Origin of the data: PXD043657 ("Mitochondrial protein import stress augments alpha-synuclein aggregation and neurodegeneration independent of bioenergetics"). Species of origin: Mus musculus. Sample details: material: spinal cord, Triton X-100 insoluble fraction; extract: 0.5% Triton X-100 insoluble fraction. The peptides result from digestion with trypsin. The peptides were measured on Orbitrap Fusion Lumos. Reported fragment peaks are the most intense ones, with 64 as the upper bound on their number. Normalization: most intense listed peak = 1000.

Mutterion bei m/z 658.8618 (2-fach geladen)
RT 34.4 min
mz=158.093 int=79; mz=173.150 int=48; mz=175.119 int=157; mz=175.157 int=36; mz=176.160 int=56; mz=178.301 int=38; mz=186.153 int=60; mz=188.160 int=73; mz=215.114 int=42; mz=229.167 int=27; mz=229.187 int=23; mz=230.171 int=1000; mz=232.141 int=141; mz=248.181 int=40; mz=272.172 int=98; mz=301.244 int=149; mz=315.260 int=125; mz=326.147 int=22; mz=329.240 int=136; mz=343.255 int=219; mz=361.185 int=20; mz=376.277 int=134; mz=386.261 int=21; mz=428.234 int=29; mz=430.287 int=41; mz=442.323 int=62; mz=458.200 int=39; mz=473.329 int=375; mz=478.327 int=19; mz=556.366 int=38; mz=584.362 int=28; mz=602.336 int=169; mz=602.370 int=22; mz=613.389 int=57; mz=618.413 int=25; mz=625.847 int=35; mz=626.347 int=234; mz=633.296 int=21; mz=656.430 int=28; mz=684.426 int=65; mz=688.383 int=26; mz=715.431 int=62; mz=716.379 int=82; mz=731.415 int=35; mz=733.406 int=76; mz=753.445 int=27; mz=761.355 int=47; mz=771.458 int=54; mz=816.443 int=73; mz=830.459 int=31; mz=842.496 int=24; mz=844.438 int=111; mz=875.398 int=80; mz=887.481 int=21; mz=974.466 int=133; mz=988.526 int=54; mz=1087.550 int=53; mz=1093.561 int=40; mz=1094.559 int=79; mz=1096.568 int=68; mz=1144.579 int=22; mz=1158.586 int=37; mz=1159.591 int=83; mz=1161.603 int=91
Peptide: (+229.16)-LVNGASANEGR
How sure: high
Chemical formula: C51[13C]4H94N17[15N]O19; Theoretical neutral mass: 1315.7047 Da; Mass error: +3.3 ppm; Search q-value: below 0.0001; Measured neutral mass: 1315.709 Da
What each peak is:
ion	m/z
y1-NH3	158.093
y1	175.119
y2-NH3	215.114
intact tag	230.171
y2	232.141
a1	315.260
b1	343.255
y3	361.185
b2	442.323
y4-NH3	458.200
b3	556.366
b4	613.389
y6	633.296
a5	656.430
b5	684.426
b6-H2O	753.445
y8	761.355
b6	771.458
b7	842.496
y9	875.398
y10	974.466
Further peaks fit a co-eluting peptide: (+229.16)-VTGDNQPK(+229.16) (2+), giving y1 376.277, b2 430.287, y2 473.329, b4 602.336, y4 715.431, b5 716.379, y5 830.459, b6 844.438, y6 887.481, y7 988.526